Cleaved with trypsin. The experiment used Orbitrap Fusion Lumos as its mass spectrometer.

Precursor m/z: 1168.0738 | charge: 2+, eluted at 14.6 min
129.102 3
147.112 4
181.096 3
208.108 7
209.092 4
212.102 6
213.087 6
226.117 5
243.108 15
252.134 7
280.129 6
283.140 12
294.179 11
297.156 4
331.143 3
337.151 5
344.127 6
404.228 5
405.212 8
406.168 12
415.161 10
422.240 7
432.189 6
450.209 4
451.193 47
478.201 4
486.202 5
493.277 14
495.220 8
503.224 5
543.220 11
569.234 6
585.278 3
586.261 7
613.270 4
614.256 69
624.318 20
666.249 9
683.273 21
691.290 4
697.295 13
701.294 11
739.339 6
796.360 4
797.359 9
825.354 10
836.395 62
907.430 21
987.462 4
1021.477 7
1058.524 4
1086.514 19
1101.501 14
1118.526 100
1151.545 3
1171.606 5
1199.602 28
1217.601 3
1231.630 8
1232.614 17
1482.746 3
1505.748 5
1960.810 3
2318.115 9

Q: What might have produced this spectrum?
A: QPAGNYSLSSVLPNAPDMAQFK - 99%

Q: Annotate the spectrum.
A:
129.10	y1-H2O
147.11	y1
208.11	b2-H2O
209.09	b2-NH3
212.10	PN internal
213.09	PD internal
226.12	b2
243.11	AGN internal
280.13	b3-NH3
283.14	PNA internal
294.18	y2
297.16	b3
331.14	MAQ internal
337.15	b4-NH3
344.13	PDM internal
404.23	y3-H2O
405.21	y3-NH3
406.17	AGNY internal
415.16	APDM internal
422.24	y3
450.21	b5-H2O
451.19	b5-NH3
493.28	y4
495.22	PNAPD internal
503.22	PAGNY internal
543.22	PDMAQ internal
613.27	b6-H2O
614.26	b6-NH3
624.32	y5
701.29	b7-NH3
739.34	y6
836.40	y7
907.43	y8
987.46	b10-H2O
1021.48	y9
1086.51	b11-H2O
1101.50	y10-NH3
1118.53	y10
1199.60	b12-H2O
1217.60	b12
1231.63	y11

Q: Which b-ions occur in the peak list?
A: b2, b3 and b12.